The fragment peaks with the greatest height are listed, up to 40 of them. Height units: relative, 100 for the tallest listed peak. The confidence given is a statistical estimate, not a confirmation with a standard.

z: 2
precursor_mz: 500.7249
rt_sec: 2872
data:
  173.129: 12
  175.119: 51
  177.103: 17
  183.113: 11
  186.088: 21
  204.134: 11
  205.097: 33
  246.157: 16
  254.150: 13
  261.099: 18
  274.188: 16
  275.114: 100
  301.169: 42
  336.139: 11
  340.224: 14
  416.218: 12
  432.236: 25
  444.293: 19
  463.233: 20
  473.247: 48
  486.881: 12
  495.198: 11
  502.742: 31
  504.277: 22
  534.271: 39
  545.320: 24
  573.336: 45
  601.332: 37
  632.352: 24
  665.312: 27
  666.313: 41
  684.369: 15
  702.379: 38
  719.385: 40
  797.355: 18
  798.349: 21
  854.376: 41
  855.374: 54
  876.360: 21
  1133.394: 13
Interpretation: FGMMAGQMK
How sure: 90%
Calculated mass: 999.4340 Da | Intensity explained: 14% | Measured neutral mass: 999.435 Da
Annotation: a2 at 177.103, b2 at 205.097, b3 at 336.139, y4 at 463.233, y5 at 534.271, y6 at 665.312

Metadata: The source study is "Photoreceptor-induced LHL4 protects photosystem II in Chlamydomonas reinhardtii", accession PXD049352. Organism(s): Chlamydomonas reinhardtii. Protease: trypsin. Measured on Orbitrap Exploris 480.